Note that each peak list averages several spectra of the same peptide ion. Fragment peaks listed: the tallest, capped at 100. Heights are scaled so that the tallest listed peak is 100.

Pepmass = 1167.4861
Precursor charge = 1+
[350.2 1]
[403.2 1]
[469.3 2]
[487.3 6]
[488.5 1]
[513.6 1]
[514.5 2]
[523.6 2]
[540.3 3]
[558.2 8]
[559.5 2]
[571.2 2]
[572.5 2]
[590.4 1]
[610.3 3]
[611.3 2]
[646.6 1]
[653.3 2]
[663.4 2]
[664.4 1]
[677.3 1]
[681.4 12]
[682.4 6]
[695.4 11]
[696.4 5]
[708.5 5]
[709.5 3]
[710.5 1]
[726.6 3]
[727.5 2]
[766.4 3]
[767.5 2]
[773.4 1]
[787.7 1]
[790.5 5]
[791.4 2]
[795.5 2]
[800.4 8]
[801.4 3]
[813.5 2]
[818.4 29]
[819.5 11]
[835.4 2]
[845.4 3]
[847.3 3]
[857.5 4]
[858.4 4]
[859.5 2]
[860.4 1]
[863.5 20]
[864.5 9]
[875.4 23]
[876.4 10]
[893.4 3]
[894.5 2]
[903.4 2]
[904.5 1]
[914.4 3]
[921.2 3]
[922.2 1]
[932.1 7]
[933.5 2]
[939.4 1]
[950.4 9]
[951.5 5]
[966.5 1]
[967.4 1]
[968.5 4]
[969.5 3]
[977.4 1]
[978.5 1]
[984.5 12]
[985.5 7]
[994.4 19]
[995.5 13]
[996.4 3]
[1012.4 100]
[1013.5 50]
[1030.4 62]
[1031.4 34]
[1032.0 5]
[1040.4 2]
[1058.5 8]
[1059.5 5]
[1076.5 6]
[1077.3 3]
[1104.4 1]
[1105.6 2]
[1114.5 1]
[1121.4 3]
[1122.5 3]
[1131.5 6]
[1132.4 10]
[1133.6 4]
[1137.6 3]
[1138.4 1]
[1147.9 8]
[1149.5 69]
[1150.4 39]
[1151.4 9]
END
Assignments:
1012.4 b10+
1149.5 parent-H2O+
1013.5 b10+ iso1
818.4 b8+
875.4 b9+
863.5 y8+
994.4 b10-H2O+
995.5 b10-H2O+ iso1
681.4 b7+
984.5 a10+
695.4 y6+
819.5 b8+ iso1
876.4 b9+ iso1
950.4 y9+
864.5 y8+ iso1
682.4 b7+ iso1
696.4 y6+ iso1
951.5 y9+ iso1
Interpretation: GC[Carbamidomethyl]SPAHAHGHH
Confidence: 99%
Lower-ranked matches: none in contention
Elemental formula: C47H66N20O14S
Matched intensity: 52%
Bonds covered: 7 of 10
Taxon: Rattus norvegicus

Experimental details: Organism of origin: Rattus norvegicus. Fragmentation = CID. The fragment scans are low resolution (about ±0.5 m/z).